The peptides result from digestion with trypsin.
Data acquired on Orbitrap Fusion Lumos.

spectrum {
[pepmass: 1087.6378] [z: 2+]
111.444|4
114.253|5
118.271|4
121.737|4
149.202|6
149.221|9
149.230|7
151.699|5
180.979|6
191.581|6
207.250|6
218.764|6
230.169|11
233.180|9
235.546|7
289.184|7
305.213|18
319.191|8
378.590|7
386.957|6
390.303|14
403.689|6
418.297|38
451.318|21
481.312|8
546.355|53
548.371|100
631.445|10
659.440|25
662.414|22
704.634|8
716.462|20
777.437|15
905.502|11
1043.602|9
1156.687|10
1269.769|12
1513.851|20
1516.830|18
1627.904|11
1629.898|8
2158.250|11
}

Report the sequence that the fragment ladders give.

Neutral mass 2173.261 Da (precursor m/z 1087.6378, 2+).

Starting from water plus a proton (19.018), the y series reads from the C-terminus:
y1 451.318: +432.300 = K(+304.21)
y2 548.371: +97.053 = P
y3 662.414: +114.043 = N
y4 777.437: +115.023 = D
y5 905.502: +128.065 = Q
Beyond the last y ion, up to the whole peptide (MH+): 1268.77 = an open gap

The b series is read from the N-terminus and starts from a proton (1.007):
b1 418.297: +417.290 = L/I with the terminal +304.21
b2 546.355: +128.058 = Q
b3 659.440: +113.085 = L/I
b4 716.462: +57.022 = G
b(n) 1043.602: +327.140 = an open gap
b(n) 1156.687: +113.085 = L/I
b(n) 1269.769: +113.082 = L/I

Partial sequence: [TMTpro]-LQLG<gap 327.140>LLQDNPK[TMTpro]. Each L may be isoleucine.

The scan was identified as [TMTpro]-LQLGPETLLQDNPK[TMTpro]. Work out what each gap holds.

PET accounts for the 327.140 gap (calc. 327.143).
The whole peptide comes to 2173.260 Da, against 2173.261 measured.

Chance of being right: 0.99
Fragment ions: 451.32 y1 +K[TMTpro]; 548.37 y2 +P; 662.41 y3 +N; 777.44 y4 +D; 905.50 y5 +Q; 418.30 b1 +[TMTpro]-L; 546.36 b2 +Q; 659.44 b3 +L; 716.46 b4 +G; 1043.60 b7 +PET; 1156.69 b8 +L; 1269.77 b9 +L; 390.30 a1; 631.45 a3; 305.21 intact tag